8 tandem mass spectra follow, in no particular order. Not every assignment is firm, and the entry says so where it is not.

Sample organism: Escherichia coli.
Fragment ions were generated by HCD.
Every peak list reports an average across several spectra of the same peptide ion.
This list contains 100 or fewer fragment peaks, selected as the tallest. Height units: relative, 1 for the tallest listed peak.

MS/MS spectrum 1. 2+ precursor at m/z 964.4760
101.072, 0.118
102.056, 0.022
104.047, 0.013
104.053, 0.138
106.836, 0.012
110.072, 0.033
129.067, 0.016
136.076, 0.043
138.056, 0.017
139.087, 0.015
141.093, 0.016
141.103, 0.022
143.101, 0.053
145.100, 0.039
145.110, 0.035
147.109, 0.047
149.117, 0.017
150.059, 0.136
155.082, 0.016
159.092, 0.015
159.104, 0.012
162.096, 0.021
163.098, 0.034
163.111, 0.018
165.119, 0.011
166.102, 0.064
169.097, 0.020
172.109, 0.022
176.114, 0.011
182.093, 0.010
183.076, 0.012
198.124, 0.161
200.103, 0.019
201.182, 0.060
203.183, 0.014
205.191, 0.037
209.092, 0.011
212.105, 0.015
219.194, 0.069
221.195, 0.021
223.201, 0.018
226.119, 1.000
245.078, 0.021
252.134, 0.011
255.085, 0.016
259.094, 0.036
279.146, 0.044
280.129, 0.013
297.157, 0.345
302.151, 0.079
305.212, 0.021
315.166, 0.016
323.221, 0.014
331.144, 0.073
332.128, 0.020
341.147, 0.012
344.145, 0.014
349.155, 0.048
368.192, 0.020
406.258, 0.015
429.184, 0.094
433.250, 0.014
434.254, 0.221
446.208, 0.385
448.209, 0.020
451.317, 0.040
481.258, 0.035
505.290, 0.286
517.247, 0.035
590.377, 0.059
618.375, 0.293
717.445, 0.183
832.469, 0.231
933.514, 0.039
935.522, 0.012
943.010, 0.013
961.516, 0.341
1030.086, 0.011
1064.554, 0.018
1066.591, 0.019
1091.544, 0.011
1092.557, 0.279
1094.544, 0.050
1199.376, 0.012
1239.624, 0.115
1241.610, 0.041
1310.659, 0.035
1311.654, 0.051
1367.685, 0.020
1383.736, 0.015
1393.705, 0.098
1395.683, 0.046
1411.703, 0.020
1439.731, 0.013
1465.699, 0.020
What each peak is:
150.059 → y1 +M
349.155 → y3 +QA
446.208 → y4 +P
517.247 → y5 +A
434.254 → b1 +(+304.21)-E
505.290 → b2 +A
618.375 → b3 +I
717.445 → b4 +V
832.469 → b5 +D
961.516 → b6 +E
1092.557 → b7 +M
1239.624 → b8 +F
1310.659 → b9 +A
1411.703 → b10 +T
331.144 → y3-18
332.128 → y3-17
429.184 → y4-17
1393.705 → b10-18
406.258 → a1
590.377 → a3
933.514 → a6
1064.554 → a7
141.103 → internal AP-28
169.097 → internal AP
172.109 → internal QA-28
198.124 → internal PQ-28
200.103 → internal QA
226.119 → internal PQ
245.078 → internal DE
297.157 → internal APQ
344.145 → internal VDE
368.192 → internal APQA
101.072 → Q immonium
102.056 → E immonium
104.053 → M immonium
305.212 → whole tag
1311.654 → b9 13C
Potential peptides: {"(+304.21)-EAIVDEMFATAPQAM": "99%"}
Calculated mass: 1926.9374 Da | Protein match: Lipid A biosynthesis myristoyltransferase (lpxM, P24205)

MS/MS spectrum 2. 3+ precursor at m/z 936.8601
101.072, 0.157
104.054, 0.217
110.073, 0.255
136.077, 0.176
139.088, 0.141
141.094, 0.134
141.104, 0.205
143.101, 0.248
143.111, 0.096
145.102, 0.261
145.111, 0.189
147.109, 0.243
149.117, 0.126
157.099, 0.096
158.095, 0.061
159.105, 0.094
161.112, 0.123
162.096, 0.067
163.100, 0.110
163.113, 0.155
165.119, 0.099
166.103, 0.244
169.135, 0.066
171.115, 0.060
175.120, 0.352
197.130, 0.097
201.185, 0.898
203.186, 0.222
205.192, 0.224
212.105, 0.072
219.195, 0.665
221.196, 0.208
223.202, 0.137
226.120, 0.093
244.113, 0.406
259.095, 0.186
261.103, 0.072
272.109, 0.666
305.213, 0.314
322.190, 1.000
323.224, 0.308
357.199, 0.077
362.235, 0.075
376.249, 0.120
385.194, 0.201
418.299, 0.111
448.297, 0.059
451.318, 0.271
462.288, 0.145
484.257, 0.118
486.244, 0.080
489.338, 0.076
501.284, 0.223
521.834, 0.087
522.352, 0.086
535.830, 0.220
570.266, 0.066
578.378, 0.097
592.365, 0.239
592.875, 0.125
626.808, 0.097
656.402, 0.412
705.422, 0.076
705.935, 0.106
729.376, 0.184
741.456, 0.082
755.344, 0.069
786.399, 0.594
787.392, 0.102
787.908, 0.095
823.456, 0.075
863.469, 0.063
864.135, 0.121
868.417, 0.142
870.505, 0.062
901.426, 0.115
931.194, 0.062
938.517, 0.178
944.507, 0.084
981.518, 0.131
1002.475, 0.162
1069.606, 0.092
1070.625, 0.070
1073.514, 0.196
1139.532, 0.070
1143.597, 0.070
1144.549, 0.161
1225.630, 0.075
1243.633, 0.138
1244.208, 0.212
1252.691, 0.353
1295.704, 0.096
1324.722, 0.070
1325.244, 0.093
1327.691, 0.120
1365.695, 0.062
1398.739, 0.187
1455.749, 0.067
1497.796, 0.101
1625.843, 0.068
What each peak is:
175.120 → y1 +R
322.190 → y2 +F
1069.606 → y6
1327.691 → y8 +EE
1398.739 → y9 +A
1497.796 → y10 +V
1625.843 → y11 +Q
362.235 → b1 +(+304.21)-G
462.288 → b3^2 +K(+304.21)E
535.830 → b4^2 +F
592.365 → b5^2 +I
656.402 → b6^2 +Q
705.935 → b7^2 +V
741.456 → b8^2 +A
870.505 → b10^2 +EE
1244.208 → b14^2
158.095 → y1-17
931.194 → p-17^3
101.072 → Q immonium
305.213 → whole tag
592.875 → b5^2 13C
1070.625 → y6 13C
Potential peptides: {"(+304.21)-GK(+304.21)EFIQVAEEAEK(+304.21)DFR": "99%"}
Calculated mass: 2807.5586 Da | Protein match: Phosphoserine aminotransferase (serC, P23721)

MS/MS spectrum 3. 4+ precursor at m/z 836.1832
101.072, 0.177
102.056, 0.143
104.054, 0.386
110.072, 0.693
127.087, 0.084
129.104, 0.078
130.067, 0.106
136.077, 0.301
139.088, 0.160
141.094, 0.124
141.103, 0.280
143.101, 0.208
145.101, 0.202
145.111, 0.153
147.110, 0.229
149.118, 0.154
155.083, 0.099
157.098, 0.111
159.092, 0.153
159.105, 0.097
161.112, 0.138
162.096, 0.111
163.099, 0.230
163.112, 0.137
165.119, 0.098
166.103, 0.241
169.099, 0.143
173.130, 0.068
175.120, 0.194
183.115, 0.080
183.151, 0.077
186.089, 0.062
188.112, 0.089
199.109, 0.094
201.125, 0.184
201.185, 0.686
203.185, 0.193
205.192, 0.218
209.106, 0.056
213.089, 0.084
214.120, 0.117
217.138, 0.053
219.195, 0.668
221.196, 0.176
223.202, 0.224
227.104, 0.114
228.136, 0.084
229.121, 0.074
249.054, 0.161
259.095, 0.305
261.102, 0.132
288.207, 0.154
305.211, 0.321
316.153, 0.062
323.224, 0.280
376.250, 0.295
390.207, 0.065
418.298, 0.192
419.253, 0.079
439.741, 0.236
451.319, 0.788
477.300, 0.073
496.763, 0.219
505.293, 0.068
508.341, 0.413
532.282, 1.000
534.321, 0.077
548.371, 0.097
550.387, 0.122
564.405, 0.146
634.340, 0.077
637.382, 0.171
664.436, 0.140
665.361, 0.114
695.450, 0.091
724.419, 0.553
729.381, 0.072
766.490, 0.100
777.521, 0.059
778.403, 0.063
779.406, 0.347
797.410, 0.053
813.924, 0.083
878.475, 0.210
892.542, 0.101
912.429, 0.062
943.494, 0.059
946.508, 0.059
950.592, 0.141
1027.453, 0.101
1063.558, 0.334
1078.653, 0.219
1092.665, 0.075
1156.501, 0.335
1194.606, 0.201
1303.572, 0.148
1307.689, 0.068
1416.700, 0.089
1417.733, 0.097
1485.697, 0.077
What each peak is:
451.319 → y1 +K(+304.21)
508.341 → y2 +G
637.382 → y3 +E
724.419 → y4 +S
419.253 → y5^2 +I
950.592 → y6 +L
1078.653 → y8 +GA
376.250 → b1 +(+304.21)-A
477.300 → b2 +T
534.321 → b3 +G
665.361 → b4 +M
779.406 → b5 +N
878.475 → b6 +V
1063.558 → b8 +NA
1194.606 → b9 +M
1307.689 → b10 +L
228.136 → internal VGA
101.072 → Q immonium
102.056 → E immonium
104.054 → M immonium
305.211 → whole tag
Potential peptides: {"(+304.21)-ATGMNVNAMLSGPMGGDQQVGALISEGK(+304.21)": "99%"}
Calculated mass: 3340.7039 Da | Protein match: Methylglyoxal synthase (mgsA, P0A731)

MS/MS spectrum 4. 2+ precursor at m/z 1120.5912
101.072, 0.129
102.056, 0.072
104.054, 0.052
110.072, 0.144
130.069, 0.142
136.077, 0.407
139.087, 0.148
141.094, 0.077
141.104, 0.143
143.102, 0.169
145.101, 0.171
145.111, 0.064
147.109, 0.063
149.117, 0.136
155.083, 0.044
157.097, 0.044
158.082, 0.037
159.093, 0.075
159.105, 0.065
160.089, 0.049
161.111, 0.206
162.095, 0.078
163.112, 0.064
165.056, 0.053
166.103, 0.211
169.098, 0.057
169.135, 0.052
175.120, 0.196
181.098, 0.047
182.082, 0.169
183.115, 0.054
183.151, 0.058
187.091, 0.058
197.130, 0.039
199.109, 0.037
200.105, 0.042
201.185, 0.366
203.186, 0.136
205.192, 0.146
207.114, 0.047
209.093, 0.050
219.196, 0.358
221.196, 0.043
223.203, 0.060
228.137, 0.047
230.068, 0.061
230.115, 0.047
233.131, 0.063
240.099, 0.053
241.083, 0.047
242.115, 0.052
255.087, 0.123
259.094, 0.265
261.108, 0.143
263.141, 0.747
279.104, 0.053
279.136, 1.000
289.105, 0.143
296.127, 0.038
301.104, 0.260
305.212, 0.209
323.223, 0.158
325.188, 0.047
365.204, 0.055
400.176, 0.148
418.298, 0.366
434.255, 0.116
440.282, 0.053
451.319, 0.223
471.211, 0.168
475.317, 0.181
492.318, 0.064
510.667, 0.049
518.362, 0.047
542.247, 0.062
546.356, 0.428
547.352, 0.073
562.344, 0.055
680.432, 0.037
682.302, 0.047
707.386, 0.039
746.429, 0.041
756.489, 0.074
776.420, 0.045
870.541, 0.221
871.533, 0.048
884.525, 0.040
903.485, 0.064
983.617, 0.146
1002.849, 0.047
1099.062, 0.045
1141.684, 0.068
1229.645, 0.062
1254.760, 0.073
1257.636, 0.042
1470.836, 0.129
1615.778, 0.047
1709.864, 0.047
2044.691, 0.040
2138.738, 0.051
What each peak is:
182.082 → y1 +Y
279.136 → y2 +P
418.298 → b1 +(+304.21)-I
475.317 → b2 +G
546.356 → b3 +A
756.489 → b5 +PL
870.541 → b6 +N
983.617 → b7 +I
1141.684 → b9 +TG
1254.760 → b10 +L
1470.836 → b12 +TD
518.362 → a3
325.188 → internal PLN
101.072 → Q immonium
102.056 → E immonium
136.077 → Y immonium
305.212 → whole tag
547.352 → b3 13C
871.533 → b6 13C
Potential peptides: {"(+304.21)-IGAPLNITGLTDYAQEPY": "99%"}
Calculated mass: 2239.1679 Da | Protein match: Cell division protein FtsA (ftsA, P0ABH0)

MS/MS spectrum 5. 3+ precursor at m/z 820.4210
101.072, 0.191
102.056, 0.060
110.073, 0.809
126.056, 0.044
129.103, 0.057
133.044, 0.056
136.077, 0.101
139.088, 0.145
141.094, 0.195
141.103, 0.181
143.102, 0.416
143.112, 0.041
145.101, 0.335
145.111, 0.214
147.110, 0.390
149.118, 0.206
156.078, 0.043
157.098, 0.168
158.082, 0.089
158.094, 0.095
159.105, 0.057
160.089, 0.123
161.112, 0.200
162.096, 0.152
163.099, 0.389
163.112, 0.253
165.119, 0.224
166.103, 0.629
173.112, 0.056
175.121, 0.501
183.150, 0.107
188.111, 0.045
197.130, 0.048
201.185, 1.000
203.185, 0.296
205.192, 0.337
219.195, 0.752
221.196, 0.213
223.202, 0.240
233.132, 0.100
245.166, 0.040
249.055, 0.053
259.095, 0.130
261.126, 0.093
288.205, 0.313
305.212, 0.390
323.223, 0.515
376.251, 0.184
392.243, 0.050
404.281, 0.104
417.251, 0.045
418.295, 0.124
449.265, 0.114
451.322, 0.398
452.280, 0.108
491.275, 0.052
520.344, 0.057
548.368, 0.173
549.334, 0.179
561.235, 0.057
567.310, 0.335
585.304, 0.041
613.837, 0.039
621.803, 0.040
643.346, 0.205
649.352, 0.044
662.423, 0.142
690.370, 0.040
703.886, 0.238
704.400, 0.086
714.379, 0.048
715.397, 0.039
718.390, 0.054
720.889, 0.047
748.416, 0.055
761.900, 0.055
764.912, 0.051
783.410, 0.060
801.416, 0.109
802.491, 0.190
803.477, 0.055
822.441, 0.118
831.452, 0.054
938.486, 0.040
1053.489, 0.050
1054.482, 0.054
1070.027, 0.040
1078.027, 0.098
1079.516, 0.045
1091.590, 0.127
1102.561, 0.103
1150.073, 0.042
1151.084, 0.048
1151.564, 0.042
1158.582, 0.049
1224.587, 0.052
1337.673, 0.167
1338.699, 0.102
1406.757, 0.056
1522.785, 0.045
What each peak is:
175.121 → y1 +R
288.205 → y2 +I
417.251 → y3 +E
643.346 → y5 +PE
1406.757 → y9
703.886 → y9^2
452.280 → b1 +(+304.21)-F
567.310 → b2 +D
714.379 → b3 +F
801.416 → b4 +S
938.486 → b5 +H
1053.489 → b6 +N(+0.98)
158.094 → y1-17
783.410 → b4-18
1078.027 → b13-17^2
102.056 → E immonium
110.073 → H immonium
305.212 → whole tag
1054.482 → b6 13C
Potential peptides: {"(+304.21)-FDFSHN(+0.98)EAMK(+304.21)PEEIR": "99%"}
Calculated mass: 2458.2412 Da | Protein match: Alanine--tRNA ligase (alaS, P00957)

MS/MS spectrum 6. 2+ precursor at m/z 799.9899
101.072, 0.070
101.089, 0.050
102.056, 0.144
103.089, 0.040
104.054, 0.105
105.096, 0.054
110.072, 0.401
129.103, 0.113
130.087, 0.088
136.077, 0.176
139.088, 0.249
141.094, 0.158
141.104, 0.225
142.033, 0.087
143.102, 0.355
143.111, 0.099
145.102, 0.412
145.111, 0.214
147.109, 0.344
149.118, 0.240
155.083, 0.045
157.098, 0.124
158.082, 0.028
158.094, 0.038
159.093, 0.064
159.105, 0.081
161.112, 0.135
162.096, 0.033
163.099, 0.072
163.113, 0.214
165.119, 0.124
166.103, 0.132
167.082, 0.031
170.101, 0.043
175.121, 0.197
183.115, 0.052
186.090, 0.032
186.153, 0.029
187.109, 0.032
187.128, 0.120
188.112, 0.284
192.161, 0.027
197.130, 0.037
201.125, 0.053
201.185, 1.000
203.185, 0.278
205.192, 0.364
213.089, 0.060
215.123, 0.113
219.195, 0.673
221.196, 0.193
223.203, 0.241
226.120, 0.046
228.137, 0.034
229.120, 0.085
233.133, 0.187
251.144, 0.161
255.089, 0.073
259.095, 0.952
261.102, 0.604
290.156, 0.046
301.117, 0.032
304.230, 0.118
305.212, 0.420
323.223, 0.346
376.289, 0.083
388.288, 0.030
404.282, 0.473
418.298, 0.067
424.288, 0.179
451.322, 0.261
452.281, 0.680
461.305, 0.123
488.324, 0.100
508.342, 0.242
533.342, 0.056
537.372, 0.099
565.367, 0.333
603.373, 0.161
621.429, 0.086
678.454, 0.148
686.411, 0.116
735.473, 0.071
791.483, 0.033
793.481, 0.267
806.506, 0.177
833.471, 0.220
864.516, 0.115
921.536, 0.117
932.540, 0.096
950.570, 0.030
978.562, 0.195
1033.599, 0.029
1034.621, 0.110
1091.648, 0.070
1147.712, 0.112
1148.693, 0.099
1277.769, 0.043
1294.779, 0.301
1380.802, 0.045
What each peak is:
451.322 → y1 +K(+304.21)
508.342 → y2 +G
621.429 → y3 +L
735.473 → y4 +N
806.506 → y5 +A
921.536 → y6 +D
1034.621 → y7 +L
1147.712 → y8 +L
452.281 → b1 +(+304.21)-F
565.367 → b2 +L
678.454 → b3 +L
793.481 → b4 +D
864.516 → b5 +A
978.562 → b6 +N
1091.648 → b7 +L
424.288 → a1
537.372 → a2
950.570 → a6
791.483 → p-17^2
305.212 → whole tag
Potential peptides: {"(+304.21)-FLLDANLGK(+304.21)": "99%"}
Calculated mass: 1597.9653 Da | Protein match: Pyruvate kinase II (pykA, P21599)

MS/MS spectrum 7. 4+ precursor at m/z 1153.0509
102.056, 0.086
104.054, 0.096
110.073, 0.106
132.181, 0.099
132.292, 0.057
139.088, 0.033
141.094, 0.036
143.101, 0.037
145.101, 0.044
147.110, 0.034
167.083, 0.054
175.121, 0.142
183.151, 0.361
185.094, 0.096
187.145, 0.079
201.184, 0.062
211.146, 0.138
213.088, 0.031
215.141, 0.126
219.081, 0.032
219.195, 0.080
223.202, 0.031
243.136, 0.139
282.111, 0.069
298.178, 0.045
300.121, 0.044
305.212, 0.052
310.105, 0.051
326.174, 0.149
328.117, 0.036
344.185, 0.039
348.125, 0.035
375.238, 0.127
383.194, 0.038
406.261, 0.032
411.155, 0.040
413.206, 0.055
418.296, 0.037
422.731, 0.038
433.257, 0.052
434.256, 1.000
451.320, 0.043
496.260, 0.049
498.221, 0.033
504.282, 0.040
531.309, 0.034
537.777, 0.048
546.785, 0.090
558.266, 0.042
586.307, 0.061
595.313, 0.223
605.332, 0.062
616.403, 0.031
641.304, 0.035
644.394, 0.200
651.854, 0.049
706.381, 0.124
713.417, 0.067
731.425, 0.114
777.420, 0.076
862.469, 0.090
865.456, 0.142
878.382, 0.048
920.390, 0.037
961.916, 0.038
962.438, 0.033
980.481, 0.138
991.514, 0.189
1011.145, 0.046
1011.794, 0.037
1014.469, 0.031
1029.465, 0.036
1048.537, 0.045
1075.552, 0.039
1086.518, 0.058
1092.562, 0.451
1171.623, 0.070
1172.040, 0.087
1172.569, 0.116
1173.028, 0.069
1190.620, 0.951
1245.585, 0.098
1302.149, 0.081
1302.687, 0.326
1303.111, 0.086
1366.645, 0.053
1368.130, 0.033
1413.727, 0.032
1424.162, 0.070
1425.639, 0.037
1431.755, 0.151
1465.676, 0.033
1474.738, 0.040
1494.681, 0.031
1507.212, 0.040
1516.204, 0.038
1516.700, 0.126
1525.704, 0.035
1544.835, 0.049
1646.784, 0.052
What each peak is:
175.121 → y1 +R
375.238 → y3 +SL
504.282 → y4 +E
605.332 → y5 +T
706.381 → y6 +T
777.420 → y7 +A
546.785 → y10^2 +LDS
595.313 → y11^2 +P
651.854 → y12^2 +L
1431.755 → y13 +E
1544.835 → y14 +L
434.256 → b1 +(+304.21)-E
531.309 → b2 +P
644.394 → b3 +I
731.425 → b4 +S
862.469 → b5 +M
991.514 → b6 +E
1092.562 → b7 +T
1302.687 → b9 +PI
1474.738 → b11 +GD
962.438 → y9-17
1075.552 → y10-17
537.777 → y10-18^2
1172.569 → y11-17
586.307 → y11-18^2
1413.727 → y13-18
865.456 → y16-17^2
713.417 → b4-18
1171.623 → b8-18
406.261 → a1
616.403 → a3
183.151 → internal PI-28
187.145 → internal TL-28
211.146 → internal PI
215.141 → internal TL
219.081 → internal SM
243.136 → internal IE
298.178 → internal PIS
326.174 → internal PLD
344.185 → internal TLE
348.125 → internal SME
383.194 → internal PIGD
413.206 → internal PLDS
498.221 → internal PIGDD
558.266 → internal PISME
102.056 → E immonium
104.054 → M immonium
110.073 → H immonium
305.212 → whole tag
Potential peptides: {"(+304.21)-EPISMETPIGDDEDSH(+15.99)LGDFIEDTTLELPLDSATTESLR": "80%", "(+304.21)-EPISM(+15.99)ETPIGDDEDSHLGDFIEDTTLELPLDSATTESLR": "10%", "(+304.21)-EPISMETP(+15.99)IGDDEDSHLGDFIEDTTLELPLDSATTESLR": "10%"}
Protein match: RNA polymerase sigma factor RpoD (rpoD, P00579)

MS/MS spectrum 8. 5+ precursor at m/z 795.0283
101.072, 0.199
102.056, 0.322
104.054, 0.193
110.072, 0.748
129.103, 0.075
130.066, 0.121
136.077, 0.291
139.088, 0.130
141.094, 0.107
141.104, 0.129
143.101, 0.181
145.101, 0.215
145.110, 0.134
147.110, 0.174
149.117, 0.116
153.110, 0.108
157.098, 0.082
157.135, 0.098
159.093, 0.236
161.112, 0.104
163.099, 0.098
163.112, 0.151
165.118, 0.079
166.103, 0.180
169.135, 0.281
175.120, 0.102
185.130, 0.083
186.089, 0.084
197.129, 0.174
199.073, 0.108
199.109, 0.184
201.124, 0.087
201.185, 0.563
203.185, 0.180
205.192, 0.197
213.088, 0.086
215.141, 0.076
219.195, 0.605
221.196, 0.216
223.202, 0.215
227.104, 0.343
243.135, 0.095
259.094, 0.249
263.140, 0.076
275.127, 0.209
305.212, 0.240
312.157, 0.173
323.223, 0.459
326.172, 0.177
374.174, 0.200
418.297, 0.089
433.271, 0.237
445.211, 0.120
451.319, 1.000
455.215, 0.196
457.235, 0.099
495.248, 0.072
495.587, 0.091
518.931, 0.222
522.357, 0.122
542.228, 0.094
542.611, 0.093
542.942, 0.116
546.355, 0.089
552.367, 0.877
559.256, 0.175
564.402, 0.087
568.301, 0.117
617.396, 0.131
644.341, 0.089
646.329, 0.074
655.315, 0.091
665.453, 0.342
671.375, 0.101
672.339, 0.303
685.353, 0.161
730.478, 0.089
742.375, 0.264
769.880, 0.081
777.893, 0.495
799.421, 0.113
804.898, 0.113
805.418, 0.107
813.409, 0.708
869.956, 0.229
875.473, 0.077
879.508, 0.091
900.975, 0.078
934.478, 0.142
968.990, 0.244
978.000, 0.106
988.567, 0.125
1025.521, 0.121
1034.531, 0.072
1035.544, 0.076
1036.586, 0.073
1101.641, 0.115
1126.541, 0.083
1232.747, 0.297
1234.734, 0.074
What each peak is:
451.319 → y1 +K(+304.21)
552.367 → y2 +T
665.453 → y3 +I
1232.747 → y8
685.353 → b9^2
457.235 → b9^3
742.375 → b10^2 +N
495.248 → b10^3
777.893 → b11^2 +A
518.931 → b11^3
813.409 → b12^2 +A
542.611 → b12^3
869.956 → b13^2 +L
934.478 → b14^2 +E
978.000 → b15^2 +S
1034.531 → b16^2 +L
804.898 → b12-17^2
968.990 → b15-18^2
1025.521 → b16-18^2
326.172 → internal PVE
374.174 → internal PEF
445.211 → internal PEFA
455.215 → internal PVEE
559.256 → internal PEFAN
568.301 → internal PVEEL
672.339 → internal PEFANL
101.072 → Q immonium
102.056 → E immonium
110.072 → H immonium
136.077 → Y immonium
305.212 → whole tag
495.587 → b10^3 13C
542.942 → b12^3 13C
Potential peptides: {"(+304.21)-HHQTYVNNANAALESLPEFANLPVEELITK(+304.21)": "90%"}
Calculated mass: 3970.1050 Da | Protein match: Superoxide dismutase [Mn] (sodA, P00448)